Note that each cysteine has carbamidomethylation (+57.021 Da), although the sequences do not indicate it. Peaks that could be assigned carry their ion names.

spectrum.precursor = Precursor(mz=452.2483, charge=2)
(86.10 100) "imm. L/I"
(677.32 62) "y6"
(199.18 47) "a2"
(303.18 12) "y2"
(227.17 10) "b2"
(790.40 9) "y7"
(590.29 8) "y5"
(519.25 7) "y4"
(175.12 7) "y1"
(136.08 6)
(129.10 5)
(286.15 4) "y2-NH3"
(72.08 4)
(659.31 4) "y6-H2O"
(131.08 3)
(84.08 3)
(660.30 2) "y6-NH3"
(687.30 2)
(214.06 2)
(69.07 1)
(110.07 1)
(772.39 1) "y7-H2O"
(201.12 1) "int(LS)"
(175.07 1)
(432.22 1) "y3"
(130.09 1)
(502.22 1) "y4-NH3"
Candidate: ILSASEQR 99%
Modified residues: none; Formula: C37H66N12O14; Calculated monoisotopic mass: 902.4821 Da; Precursor mass error: -0.1 ppm; Explained intensity: 90%; Cleavages seen: 7 of 7; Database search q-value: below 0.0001; Protein: 14-3-3 protein epsilon (DPMN_015443, A0A9D4S663); Protein positions: 62-69; Neutral mass: 902.482 Da; Stretches of unproven order: none

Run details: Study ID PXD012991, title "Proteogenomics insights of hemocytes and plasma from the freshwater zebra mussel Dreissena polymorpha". organism=Dreissena polymorpha. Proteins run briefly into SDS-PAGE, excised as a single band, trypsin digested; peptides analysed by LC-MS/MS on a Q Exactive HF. Digest: trypsin.